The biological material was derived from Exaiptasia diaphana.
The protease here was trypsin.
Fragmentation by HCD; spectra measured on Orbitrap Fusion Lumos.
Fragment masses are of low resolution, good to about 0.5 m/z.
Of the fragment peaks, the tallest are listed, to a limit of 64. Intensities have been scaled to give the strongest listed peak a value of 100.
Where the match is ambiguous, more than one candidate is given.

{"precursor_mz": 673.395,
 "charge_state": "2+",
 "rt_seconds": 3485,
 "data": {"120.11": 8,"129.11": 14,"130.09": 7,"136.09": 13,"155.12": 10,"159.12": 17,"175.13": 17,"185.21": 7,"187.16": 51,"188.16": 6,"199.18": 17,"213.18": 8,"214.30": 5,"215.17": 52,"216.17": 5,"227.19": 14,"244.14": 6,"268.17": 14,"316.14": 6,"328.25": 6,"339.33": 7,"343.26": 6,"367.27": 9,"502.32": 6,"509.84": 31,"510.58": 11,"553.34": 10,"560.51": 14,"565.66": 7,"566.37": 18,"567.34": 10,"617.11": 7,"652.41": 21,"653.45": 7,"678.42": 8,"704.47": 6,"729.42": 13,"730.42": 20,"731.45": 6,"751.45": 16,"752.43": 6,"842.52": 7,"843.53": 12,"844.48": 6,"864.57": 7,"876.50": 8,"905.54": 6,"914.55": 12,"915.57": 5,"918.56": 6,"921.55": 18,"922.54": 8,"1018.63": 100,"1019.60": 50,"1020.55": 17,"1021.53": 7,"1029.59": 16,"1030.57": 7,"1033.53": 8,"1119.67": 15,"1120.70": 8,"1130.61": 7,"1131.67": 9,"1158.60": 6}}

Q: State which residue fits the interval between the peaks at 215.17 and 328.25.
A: Peak-to-peak difference 113.08; matches leucine or isoleucine (L/I), residue mass 113.08.

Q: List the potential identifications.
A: TLIPGLVVQYSR - 0.99

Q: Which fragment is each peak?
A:
m/z 175.13: y1 +R
m/z 553.34: y4 +QYS
m/z 652.41: y5 +V
m/z 751.45: y6 +V
m/z 864.57: y7 +L
m/z 921.55: y8 +G
m/z 1018.63: y9 +P
m/z 509.84: y9²⁺
m/z 1131.67: y10 +I
m/z 566.37: y10²⁺
m/z 215.17: b2 +TL
m/z 328.25: b3 +I
m/z 244.14: y2-H2O
m/z 367.27: y6-H2O²⁺
m/z 187.16: a2
m/z 136.09: imm Y
m/z 653.45: y5 iso1
m/z 752.43: y6 iso1
m/z 922.54: y8 iso1
m/z 1019.60: y9 iso1

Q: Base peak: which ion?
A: That peak, m/z 1018.63, is y9: the last 9 residues (PGLVVQYSR), charge 1+.

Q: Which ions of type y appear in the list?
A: y1, y4, y5, y6, y7, y8, y9 and y10.